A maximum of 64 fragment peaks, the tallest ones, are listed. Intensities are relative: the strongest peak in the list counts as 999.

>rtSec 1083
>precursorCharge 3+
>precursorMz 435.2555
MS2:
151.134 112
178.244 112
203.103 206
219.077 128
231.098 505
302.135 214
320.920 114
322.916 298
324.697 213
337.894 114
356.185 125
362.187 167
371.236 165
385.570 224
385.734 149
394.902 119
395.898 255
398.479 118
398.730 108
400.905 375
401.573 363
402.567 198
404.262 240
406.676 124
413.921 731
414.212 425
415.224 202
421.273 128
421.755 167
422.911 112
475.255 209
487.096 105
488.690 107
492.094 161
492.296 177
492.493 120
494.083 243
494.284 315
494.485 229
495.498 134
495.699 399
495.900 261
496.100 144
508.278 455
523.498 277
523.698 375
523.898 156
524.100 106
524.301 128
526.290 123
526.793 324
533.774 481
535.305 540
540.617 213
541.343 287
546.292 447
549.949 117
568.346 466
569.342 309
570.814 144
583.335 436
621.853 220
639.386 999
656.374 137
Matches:
1. KRLEEIMKRT 0.60
2. KRIEEIMKRT 0.30
These differ only by I and L, which have the same mass.
Interpreted peaks, assuming the first:
y5++ 324.697
y3 404.262
y4 535.305
b5 656.374

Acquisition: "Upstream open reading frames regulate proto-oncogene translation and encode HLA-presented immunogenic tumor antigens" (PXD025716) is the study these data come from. The sample under study is from Homo sapiens. Immunopeptidome study searching for HLA class I ligands derived from upstream open reading frames (uORFs) in malignant and benign tissues to find tumor-associated antigens. This deposit holds only benign CD34-enriched hematopoietic progenitor cells from five donors, each measured in 3 to 5 technical replicate injections. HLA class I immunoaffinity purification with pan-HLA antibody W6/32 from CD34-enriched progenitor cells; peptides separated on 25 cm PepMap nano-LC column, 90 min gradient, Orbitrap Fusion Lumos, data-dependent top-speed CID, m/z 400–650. Experimental condition: material: CD34-enriched hematopoietic progenitor cells from mobilized blood; clinical group: benign (no hematological malignancy); extract: HLA class I peptides (W6/32 immunoaffinity); method: nano-LC-MS/MS, Orbitrap Fusion Lumos, CID, positive. Protease treatment was omitted before the peptides were measured. Which fragmentation method? CID.